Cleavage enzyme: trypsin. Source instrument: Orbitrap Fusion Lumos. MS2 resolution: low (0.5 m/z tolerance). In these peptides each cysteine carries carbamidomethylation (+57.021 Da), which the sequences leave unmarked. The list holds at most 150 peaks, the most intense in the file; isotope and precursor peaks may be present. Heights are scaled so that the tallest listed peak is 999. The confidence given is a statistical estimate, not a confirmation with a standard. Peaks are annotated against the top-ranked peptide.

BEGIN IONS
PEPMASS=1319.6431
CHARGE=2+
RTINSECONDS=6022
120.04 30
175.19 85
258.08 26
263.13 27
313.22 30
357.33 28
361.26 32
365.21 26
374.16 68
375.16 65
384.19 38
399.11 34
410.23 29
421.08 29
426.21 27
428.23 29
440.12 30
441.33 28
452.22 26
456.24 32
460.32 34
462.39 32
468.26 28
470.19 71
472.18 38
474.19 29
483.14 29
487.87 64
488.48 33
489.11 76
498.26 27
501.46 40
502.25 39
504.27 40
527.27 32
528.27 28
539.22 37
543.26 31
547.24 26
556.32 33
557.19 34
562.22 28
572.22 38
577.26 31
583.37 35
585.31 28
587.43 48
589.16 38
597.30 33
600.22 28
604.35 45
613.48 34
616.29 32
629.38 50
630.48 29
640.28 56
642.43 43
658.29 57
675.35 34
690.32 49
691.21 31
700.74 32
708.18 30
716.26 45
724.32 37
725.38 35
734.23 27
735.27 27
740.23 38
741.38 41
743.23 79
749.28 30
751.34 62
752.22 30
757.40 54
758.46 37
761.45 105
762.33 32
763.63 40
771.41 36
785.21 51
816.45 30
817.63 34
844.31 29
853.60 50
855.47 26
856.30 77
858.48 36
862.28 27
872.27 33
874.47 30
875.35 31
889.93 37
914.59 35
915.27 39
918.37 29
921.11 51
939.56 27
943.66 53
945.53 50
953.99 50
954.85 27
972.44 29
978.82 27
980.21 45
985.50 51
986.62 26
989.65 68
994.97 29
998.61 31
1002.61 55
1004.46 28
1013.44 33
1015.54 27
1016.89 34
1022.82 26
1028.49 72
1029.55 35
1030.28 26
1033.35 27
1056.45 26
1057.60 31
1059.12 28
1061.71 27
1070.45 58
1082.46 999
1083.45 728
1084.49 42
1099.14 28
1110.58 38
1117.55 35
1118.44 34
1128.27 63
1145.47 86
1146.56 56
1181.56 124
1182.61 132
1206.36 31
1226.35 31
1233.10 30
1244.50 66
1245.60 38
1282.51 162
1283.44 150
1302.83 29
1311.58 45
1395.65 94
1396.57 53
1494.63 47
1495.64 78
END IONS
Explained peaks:
1082.46,y9+
1083.45,y9+ 13C
1282.51,y11+
1283.44,y11+ 13C
1181.56,y10+
1395.65,y12+
175.19,y1+
374.16,y3+
751.34,y6+
1396.57,y12+ 13C
985.50,y8+
741.38,b8-H2O+
472.18,y4-NH3+
752.22,y6+ 13C
120.04,imm(F)
468.26,b5-H2O+
734.23,y6-NH3+
986.62,y8+ 13C
Best match: ATEALSGELDGVVITVPAYFDDAQR at M+1 (0.90)
Elemental formula: C116H181N29O41; Theoretical neutral mass: 2636.2970 Da; Bonds covered: 8 of 24; Neutral mass: 2637.272 Da (M+1 peak)